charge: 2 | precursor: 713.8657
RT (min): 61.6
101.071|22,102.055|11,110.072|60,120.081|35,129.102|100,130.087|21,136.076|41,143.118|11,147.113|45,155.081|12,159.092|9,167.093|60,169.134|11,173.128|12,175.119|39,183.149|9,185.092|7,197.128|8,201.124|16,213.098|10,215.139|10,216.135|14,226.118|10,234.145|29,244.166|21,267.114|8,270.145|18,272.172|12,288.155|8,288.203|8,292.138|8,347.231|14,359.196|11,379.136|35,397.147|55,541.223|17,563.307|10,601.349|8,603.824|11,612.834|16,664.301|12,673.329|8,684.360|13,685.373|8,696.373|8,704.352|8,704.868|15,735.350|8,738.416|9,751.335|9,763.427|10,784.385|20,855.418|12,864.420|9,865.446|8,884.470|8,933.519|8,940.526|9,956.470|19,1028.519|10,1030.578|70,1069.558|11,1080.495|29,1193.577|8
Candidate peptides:
1. SDH[Carbamidomethyl]PGISITDLSK | leaning, 70%
Neutral mass: 1425.717 Da
Peak annotations:
101.071|22 "?",102.055|11 "?",110.072|60 "Imm-H",120.081|35 "?",129.102|100 "y1-18",130.087|21 "y1-17",136.076|41 "?",143.118|11 "?",147.113|45 "y1",155.081|12 "internal PG",159.092|9 "?",167.093|60 "?",169.134|11 "?",173.128|12 "internal IS-28",175.119|39 "?",183.149|9 "?",185.092|7 "?",197.128|8 "internal IT-18",201.124|16 "internal IS",213.098|10 "?",215.139|10 "internal IT",216.135|14 "y2-18",226.118|10 "?",234.145|29 "y2",244.166|21 "?",267.114|8 "?",270.145|18 "?",272.172|12 "?",288.155|8 "?",288.203|8 "?",292.138|8 "internal H[Carbamidomethyl]P",347.231|14 "y3",359.196|11 "?",379.136|35 "b3-18",397.147|55 "b3",541.223|17 "?",563.307|10 "y5",601.349|8 "?",603.824|11 "y11-18(2+)",612.834|16 "y11(2+)",664.301|12 "b6",673.329|8 "?",684.360|13 "?",685.373|8 "?",696.373|8 "?",704.352|8 "?",704.868|15 "p-18(2+)",735.350|8 "?",738.416|9 "?",751.335|9 "b7",763.427|10 "y7",784.385|20 "?",855.418|12 "?",864.420|9 "b8",865.446|8 "?",884.470|8 "?",933.519|8 "y9",940.526|9 "?",956.470|19 "?",1028.519|10 "?",1030.578|70 "y10",1069.558|11 "?",1080.495|29 "b10",1193.577|8 "b11"

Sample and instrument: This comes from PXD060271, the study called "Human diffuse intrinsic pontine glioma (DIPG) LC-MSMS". Sample from Homo sapiens. Experimental condition: material: cells; extract: anti-Flag immunoprecipitation. Digestion protease: trypsin. The peptide ions were fragmented by HCD; the mass spectrometer was Q Exactive HF.